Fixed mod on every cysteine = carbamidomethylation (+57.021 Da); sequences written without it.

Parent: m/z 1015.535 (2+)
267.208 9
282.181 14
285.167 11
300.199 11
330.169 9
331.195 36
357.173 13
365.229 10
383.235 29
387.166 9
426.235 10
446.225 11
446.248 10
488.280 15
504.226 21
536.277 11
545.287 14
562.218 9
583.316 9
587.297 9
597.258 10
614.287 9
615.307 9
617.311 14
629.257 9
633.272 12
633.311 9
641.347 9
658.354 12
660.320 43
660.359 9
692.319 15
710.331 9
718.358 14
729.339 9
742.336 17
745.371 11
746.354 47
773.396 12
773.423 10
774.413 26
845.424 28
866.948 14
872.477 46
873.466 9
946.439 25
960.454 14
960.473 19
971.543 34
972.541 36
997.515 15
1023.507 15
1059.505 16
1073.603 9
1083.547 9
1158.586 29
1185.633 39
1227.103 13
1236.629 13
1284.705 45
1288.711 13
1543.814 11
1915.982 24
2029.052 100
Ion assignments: 282.181: b3-H2O, 331.195: y3, 383.235: b4-H2O, 446.225: y4, 488.280: b5, 545.287: y5, 617.311: b6, 660.320: y6, 718.358: a7, 729.339: b7-NH3, 746.354: b7, 773.396: y7, 845.424: b8, 872.477: y8, 960.454: b9, 971.543: y9, 972.541: y9 M+1, 1059.505: b10, 1158.586: b11, 1185.633: y11, 1284.705: y12
Likeliest peptide: IVSTSQ[Deamidated]EVDVVVLDVDPSK, probability 0.95
Modifications: deamidation on Q6 | Formula: C88H148N20O34 | Explained intensity: 47% | Bonds covered: 12 of 18 | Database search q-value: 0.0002 | From protein: 30S ribosomal protein S1 (CCNA_03702, A0A0H3CCW5) | Residues: 331-349 | Organism: Caulobacter vibrioides | Neutral mass: 2029.055 Da

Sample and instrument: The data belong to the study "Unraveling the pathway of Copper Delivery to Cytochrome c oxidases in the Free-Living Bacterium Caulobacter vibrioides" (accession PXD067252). The sample material stems from Caulobacter vibrioides NA1000. Recorded for this sample: strain: NA1000; material: whole cells. The peptides result from digestion with trypsin. The instrument used was timsTOF Pro.